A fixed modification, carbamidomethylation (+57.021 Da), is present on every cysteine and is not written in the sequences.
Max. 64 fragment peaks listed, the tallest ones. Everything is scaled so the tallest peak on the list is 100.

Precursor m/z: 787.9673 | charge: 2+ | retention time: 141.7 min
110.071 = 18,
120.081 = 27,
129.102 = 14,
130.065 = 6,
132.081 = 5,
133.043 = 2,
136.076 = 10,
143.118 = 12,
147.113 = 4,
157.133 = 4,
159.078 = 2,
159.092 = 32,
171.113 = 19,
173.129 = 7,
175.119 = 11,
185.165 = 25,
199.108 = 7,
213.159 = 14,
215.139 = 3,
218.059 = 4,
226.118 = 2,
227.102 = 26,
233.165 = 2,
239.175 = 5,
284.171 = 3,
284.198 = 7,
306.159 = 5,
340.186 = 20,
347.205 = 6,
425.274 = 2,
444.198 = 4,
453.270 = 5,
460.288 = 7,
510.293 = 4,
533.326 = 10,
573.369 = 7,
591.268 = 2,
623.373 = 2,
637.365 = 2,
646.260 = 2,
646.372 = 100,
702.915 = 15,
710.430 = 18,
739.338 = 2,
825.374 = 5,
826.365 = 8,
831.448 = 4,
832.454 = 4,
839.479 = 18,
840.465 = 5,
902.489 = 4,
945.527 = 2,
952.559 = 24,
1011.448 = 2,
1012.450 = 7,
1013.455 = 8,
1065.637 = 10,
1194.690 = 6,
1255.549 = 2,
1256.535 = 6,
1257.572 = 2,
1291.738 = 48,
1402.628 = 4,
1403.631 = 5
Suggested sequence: GLLPEILEHLLTAR
Probability correct: 99%
Theoretical neutral mass: 1573.9192 Da
Precursor mass error: +0.6 ppm
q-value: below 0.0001
Taxon: Nematostella vectensis
Precursor neutral mass: 1573.920 Da
Order not shown by the fragments: G1-L2, T12-A13
Marked peaks:
110.071: Imm-H
143.118: a2
171.113: b2
175.119: y1
199.108: int PE-CO
215.139: int LT
227.102: int PE
284.198: b3
340.186: int LPE
347.205: y3
453.270: int LLPE
460.288: y4
510.293: b5
533.326: y9++
573.369: y5
623.373: b6
637.365: y11-H2O++
646.372: y11++
702.915: y12++
710.430: y6
839.479: y7
952.559: y8
1065.637: y9
1194.690: y10
1291.738: y11

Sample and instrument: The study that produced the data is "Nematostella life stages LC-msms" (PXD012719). Sampled organism(s): Nematostella vectensis. Cleaved with trypsin. Acquired on Q Exactive with HCD.